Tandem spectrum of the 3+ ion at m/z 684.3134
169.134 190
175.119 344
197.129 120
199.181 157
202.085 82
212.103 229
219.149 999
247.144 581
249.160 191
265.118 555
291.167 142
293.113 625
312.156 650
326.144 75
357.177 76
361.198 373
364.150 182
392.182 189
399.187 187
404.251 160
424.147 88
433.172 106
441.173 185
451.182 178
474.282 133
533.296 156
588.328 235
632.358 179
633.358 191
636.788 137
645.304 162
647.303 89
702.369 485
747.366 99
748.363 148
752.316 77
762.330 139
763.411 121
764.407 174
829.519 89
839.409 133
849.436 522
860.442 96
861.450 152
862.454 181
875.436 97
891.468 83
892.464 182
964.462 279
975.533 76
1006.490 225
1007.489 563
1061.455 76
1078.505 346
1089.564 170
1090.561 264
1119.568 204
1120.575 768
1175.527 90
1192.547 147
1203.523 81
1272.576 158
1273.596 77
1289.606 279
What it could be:
1. YEASPVDPNNDFNNLWR	99%
Modifications: none; Elemental formula: C91H127N25O30; Monoisotopic mass: 2049.9181 Da; Error: +0.1 ppm; Explained intensity: 46%; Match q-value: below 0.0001; Order taken from the database: Y1-E2, P5-V6
Annotated peaks: 175.12 = y1 | 265.12 = a2 | 293.11 = b2 | 312.16 = internal PVD | 326.14 = internal PNN | 361.20 = y2 | 364.15 = b3 | 399.19 = internal SPVD | 433.17 = b4-H2O | 441.17 = internal DPNN | 451.18 = b4 | 474.28 = y3 | 588.33 = y4 | 636.79 = y10-NH3++ | 645.30 = y10++ | 647.30 = b6 | 702.37 = y5 | 762.33 = b7 | 849.44 = y6 | 964.46 = y7 | 1078.51 = y8 | 1175.53 = y9-NH3 | 1192.55 = y9 | 1272.58 = y10-NH3 | 1289.61 = y10

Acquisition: The sample analysed here came from Maribacter sp. MAR_2009_72. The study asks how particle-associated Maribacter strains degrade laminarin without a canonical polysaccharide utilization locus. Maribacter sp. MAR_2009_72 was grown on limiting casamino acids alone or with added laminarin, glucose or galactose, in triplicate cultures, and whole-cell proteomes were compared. Conditions of this sample: strain: MAR_2009_72 (DSM 29384); material: cells; medium: HaHa_100V with 0.3 g/L casamino acids; treatment: galactose; dose: 2 g/L; time: harvest at OD600 0.25. The peptides come from proteins digested with trypsin. Precursors were fragmented using HCD; instrument: Q Exactive HF.